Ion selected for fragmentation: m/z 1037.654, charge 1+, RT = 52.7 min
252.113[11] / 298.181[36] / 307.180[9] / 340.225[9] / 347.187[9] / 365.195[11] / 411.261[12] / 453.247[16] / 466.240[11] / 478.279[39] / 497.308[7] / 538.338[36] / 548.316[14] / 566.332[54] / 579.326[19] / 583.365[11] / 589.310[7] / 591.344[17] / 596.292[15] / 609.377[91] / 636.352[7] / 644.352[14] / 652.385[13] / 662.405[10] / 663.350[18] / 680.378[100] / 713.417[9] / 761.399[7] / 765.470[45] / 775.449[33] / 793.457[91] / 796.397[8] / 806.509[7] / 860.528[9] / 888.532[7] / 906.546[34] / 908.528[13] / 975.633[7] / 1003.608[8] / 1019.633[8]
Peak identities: y5+ 609.38, b5+ 566.33, b6+ 680.38, b7+ 793.46, b8+ 906.55, b4-H2O+ 411.26, b5-H2O+ 548.32, b6-NH3+ 663.35, b7-H2O+ 775.45, b8-H2O+ 888.53, a5+ 538.34, a6+ 652.39, a7+ 765.47, prec-H2O+ 1019.63, int. HN 252.11, int. LHN 365.20, int. TTLH 453.25, int. TLHN 466.24, int. LHNL 478.28
What it could be:
1) ITTLHNLLL, probability 99%
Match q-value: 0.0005; Observed mass: 1036.647 Da

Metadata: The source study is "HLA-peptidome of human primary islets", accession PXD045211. This sample is of Homo sapiens origin. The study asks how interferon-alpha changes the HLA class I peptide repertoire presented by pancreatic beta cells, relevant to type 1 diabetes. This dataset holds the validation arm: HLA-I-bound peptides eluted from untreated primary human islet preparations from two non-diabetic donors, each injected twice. Conditions of this sample: material: pancreatic islets; clinical group: non-diabetic donor; treatment: none (untreated); extract: HLA class I-bound peptides (W6/32 immunoprecipitation). The experiment did not involve protease digestion of the sample. Instrument | timsTOF SCP.